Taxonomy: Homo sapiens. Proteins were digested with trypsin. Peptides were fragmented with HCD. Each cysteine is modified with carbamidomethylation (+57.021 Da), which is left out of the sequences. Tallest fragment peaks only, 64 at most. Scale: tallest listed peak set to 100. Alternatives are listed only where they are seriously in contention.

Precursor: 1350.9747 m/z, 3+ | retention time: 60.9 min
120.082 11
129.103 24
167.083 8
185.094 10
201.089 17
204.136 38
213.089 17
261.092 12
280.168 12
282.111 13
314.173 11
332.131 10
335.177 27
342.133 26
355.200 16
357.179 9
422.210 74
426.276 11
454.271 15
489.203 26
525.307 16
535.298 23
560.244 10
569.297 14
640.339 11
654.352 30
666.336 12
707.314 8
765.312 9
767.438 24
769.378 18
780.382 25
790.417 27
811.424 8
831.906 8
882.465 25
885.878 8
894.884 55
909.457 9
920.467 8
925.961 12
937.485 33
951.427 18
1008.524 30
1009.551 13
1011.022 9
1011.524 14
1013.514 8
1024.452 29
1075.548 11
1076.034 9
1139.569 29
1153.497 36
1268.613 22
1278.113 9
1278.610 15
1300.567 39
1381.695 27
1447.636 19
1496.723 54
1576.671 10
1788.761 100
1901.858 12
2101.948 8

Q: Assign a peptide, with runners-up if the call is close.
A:
#1 VKGYDNLFAMEIDPSLGVAELPDEFFEEDNMLSMGK | 0.99

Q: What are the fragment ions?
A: 1788.76 = y15, 422.21 = y4, 894.88 = y15^2, 1496.72 = b13, 1300.57 = y11, 204.14 = y2, 1153.50 = y10, 937.49 = b8, 1008.52 = b9, 1024.45 = y9, 1139.57 = b10, 1381.70 = b12, 335.18 = y3, 790.42 = b7, 342.13 = internal PDE, 489.20 = internal MEID, 780.38 = y7, 129.10 = y1-H2O, 535.30 = y5, 1268.61 = b11, 1447.64 = y12, 951.43 = y16^2, 213.09 = internal DP, 201.09 = internal AE, 525.31 = internal PSLGVA, 355.20 = internal PSLG, 454.27 = internal PSLGV, 1011.52 = b19^2 13C, 261.09 = internal ME, 925.96 = b17^2, 1901.86 = y16, 666.34 = y6, 120.08 = immonium F, 314.17 = internal AEL, 1576.67 = y13, 185.09 = internal PS, 332.13 = internal AME, 1011.02 = b19^2, 357.18 = internal GVAE, 765.31 = internal PDEFFE, 167.08 = internal PS-H2O, 885.88 = y15-H2O^2, 831.91 = b15-H2O^2, 920.47 = b8-NH3

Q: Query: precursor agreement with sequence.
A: The error is +9.8 ppm relative to the theoretical m/z of 1350.9614.

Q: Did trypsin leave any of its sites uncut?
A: 1: after K2.